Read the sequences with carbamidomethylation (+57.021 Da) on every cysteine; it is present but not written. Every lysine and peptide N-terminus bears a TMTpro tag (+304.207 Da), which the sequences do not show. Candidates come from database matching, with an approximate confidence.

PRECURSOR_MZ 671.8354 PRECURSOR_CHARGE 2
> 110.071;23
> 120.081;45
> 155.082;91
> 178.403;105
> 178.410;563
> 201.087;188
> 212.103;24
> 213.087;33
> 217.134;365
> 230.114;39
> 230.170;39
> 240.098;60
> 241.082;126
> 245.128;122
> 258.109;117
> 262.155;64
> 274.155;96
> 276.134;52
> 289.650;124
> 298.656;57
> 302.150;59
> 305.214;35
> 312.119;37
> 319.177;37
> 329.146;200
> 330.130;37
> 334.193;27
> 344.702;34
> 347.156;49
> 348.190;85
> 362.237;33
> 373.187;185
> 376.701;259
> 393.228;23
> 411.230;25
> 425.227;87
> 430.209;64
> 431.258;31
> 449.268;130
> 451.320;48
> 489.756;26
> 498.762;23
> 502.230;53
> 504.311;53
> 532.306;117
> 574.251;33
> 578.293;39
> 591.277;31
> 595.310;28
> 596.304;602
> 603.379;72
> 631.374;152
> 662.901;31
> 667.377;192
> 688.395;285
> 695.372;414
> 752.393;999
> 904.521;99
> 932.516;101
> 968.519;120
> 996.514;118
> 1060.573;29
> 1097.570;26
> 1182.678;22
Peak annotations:
y3 +QEA 347.156
y5 +PF 591.277
b1 +G 362.237
b2 +S 449.268
b3 +M[+15.9949] 596.304
b4 +V 695.372
b5 +G 752.393
b7 +PF 996.514
y2-H2O 201.087
y3-H2O 329.146
y3-NH3 330.130
y5-NH3 574.251
b2-H2O 431.258
b3-CH4SO 532.306
b3-H2O 578.293
b4-CH4SO 631.374
b5-CH4SO 688.395
b7-CH4SO 932.516
b8-CH4SO 1060.573
a4 667.377
a7 968.519
GPF internal 302.150
PFQ internal 373.187
GPFQ internal 430.209
PFQE internal 502.230
immonium F 120.081
cleaved tag 305.214
Ranking:
1) GSM[+15.9949]VGPFQEA [very high]
PTMs: oxidation on M3
Molecular formula: C52[13C]7H92N12[15N]2O19S
Matched intensity: 58%
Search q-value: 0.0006
Peptide ends: one end was not made by the enzyme
Order not fixed by the main ion series: P6-F7, Q8-A10

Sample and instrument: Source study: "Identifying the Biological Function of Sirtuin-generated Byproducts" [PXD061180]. Species: Homo sapiens. Conditions of this sample: strain: HCT116; material: cell lysate; extract: soluble fraction after 48-58 °C heat gradient; multiplexed treatments: water control, O-acetyl-ADP-ribose, ADP-ribose, nicotinamide, NAD, AMP (1 mM each). Digestion enzyme: trypsin. Fragmentation by HCD; spectra measured on Orbitrap Fusion Lumos.